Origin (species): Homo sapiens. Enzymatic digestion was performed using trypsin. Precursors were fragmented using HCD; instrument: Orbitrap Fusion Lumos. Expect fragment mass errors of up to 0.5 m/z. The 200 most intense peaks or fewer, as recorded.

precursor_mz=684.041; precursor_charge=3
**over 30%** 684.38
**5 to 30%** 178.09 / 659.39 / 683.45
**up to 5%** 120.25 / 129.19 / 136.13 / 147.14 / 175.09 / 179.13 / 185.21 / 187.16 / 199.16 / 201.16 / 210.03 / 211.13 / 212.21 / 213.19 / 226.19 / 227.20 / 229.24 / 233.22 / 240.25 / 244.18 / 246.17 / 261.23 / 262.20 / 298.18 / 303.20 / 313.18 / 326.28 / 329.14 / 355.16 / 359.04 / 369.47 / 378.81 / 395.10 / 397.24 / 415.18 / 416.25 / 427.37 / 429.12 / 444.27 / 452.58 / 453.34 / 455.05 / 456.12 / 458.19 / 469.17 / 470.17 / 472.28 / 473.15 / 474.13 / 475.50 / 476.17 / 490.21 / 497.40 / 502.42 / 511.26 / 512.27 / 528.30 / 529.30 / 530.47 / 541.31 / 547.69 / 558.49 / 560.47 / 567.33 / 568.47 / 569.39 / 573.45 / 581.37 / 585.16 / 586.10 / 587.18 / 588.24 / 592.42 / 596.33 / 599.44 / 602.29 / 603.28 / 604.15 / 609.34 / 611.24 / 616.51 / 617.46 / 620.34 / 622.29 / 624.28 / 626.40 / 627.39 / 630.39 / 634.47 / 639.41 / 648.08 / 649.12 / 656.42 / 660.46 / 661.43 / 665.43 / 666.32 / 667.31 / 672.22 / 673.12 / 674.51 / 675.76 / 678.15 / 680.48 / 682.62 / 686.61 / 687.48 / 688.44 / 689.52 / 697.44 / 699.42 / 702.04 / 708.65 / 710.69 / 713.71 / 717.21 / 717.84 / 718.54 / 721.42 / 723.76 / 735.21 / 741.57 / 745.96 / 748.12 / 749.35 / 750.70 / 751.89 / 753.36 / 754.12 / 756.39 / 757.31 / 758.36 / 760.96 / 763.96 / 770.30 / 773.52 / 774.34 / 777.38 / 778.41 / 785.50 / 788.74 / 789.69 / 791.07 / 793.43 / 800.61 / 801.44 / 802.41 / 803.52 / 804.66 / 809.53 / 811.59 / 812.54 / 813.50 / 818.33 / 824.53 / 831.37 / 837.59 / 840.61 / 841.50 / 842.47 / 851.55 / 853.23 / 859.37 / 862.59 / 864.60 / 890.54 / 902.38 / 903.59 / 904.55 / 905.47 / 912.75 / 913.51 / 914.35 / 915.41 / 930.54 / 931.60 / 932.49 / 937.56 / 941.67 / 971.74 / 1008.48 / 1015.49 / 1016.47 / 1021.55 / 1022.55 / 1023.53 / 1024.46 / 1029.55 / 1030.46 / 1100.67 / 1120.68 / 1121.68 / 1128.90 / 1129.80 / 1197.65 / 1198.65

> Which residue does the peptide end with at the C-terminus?
Arginine [R].

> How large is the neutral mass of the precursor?
The expression (m/z − 1.00728) × 3 evaluates to 2049.101 Da.

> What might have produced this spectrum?
KGTVLCGPPPAVENASLIGAR (firm)

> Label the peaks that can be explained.
y1+ (175.09) | y2+ (246.17) | y3+ (303.20) | y4+ (416.25) | y6+ (616.51) | y7+ (687.48) | y8+ (801.44) | y9+ (930.54) | y10+ (1029.55) | y11+ (1100.67) | y12+ (1197.65) | y13++ (648.08) | b6+ (602.29) | b7+ (659.39) | b8+ (756.39) | b9++ (427.37) | b11+ (1021.55) | b12+ (1120.68) | y6+ 13C (617.46) | b7+ 13C (660.46) | y7+ 13C (688.44) | b8+ 13C (757.31) | y9+ 13C (931.60) | b11+ 13C (1022.55) | y10+ 13C (1030.46) | b12+ 13C (1121.68) | y12+ 13C (1198.65)

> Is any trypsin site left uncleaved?
The chain stayed uncut after K1, which makes 1.